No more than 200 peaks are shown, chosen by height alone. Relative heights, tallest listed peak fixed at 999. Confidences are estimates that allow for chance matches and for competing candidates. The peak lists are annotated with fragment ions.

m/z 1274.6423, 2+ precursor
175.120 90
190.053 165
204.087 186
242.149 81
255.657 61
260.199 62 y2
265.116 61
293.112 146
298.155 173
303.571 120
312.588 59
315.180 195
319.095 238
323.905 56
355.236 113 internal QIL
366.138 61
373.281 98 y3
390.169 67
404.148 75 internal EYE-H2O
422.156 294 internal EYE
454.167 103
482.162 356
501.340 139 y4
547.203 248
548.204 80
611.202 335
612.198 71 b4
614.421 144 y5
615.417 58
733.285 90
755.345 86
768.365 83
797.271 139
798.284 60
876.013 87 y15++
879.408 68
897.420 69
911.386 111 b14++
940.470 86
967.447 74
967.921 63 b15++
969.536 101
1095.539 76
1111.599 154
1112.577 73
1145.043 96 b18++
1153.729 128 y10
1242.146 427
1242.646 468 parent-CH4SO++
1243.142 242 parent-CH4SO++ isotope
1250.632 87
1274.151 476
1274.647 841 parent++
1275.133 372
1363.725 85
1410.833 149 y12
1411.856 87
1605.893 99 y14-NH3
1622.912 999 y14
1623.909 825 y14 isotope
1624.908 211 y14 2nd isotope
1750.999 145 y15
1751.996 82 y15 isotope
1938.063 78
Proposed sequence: [Carbamyl]-M[Oxidation]EYEWKPDEQGLQQILQLLK (0.75)
Measured neutral mass: 2547.270 Da

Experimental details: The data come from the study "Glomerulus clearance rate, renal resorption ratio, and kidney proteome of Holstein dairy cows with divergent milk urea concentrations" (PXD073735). Sampled organism(s): Bos taurus. Recorded for this sample: strain: German Holstein; material: kidney cortex and medulla; medium: total mixed ration, 15% crude protein. The protease here was trypsin. MS instrument: Q Exactive HF.